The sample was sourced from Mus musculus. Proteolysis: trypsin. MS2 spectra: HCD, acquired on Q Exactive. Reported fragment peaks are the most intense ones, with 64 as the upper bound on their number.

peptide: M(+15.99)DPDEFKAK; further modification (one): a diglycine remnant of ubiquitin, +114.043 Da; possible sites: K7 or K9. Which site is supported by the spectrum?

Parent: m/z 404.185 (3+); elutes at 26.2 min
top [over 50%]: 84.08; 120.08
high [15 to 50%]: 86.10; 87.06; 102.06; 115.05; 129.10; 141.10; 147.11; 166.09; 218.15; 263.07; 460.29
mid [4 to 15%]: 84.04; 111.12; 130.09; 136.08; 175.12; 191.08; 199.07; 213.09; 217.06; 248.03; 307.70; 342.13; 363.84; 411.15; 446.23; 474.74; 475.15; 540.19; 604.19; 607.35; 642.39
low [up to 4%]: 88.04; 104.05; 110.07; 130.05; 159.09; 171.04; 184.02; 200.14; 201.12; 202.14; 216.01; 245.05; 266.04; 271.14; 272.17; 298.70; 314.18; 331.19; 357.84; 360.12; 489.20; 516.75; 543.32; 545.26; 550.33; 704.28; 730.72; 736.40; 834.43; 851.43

y1 at 147.11 and y2 at 218.15 will fit K7 but will not fit K9. The modified residue is K7: M(+15.99)DPDEFK(+114.04)AK.

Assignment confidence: 99%
Peak assignments: 147.11 [y1 +K]; 218.15 [y2 +A]; 460.29 [y3 +K(+114.04)]; 607.35 [y4 +F]; 736.40 [y5 +E]; 851.43 [y6 +D]; 474.74 [y7^2 +P]; 263.07 [b2 +M(+15.99)D]; 360.12 [b3 +P]; 475.15 [b4 +D]; 604.19 [b5 +E]; 129.10 [y1-H2O]; 130.09 [y1-NH3]; 200.14 [y2-H2O]; 201.12 [y2-NH3]; 199.07 [b2-CH4SO]; 411.15 [b4-CH4SO]; 540.19 [b5-CH4SO]; 342.13 [int(PDE)]; 489.20 [int(PDEF)]; 84.04 [imm(E-H2O)]; 84.08 [imm(K-NH3)]; 88.04 [imm(D)]; 102.06 [imm(E)]; 104.05 [imm(M)]; 120.08 [imm(F)]